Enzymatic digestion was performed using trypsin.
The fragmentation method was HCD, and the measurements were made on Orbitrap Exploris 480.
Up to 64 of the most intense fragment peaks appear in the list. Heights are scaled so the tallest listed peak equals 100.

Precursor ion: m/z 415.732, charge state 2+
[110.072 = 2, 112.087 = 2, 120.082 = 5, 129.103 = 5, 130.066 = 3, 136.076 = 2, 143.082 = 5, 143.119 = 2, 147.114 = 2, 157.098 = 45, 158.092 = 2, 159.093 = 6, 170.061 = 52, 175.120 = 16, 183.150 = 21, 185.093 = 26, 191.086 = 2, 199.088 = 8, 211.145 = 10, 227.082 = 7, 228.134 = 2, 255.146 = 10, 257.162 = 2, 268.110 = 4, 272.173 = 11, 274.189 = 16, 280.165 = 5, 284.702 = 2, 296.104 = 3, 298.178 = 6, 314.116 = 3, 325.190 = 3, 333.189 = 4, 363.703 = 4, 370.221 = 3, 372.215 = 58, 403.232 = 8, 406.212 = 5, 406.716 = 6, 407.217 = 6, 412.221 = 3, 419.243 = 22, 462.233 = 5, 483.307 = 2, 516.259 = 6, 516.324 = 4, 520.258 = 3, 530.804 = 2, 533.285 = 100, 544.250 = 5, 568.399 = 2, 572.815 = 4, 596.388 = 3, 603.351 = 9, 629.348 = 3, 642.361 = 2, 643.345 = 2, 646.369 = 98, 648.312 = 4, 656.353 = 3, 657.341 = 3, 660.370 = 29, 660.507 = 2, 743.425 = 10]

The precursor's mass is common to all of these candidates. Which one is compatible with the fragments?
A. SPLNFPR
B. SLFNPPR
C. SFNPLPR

Option A. How many b and y ions does each candidate match? 10 for A, 6 for B and 5 for C.

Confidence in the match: confident, 99%
Interpreted peaks:
175.120 y1
272.173 y2
419.243 y3
533.285 y4
646.369 y5
743.425 y6
372.215 y6²⁺
185.093 b2
298.178 b3
412.221 b4
158.092 y1-NH3
255.146 y2-NH3
516.259 y4-NH3
629.348 y5-NH3
363.703 y6-NH3²⁺
280.165 b3-H2O
157.098 a2
407.217 precursor-NH3²⁺
183.150 int(PL-CO)
211.145 int(PL)
228.134 int(LN)
325.190 int(PLN)
112.087 Imm-R-NH3
120.082 Imm-F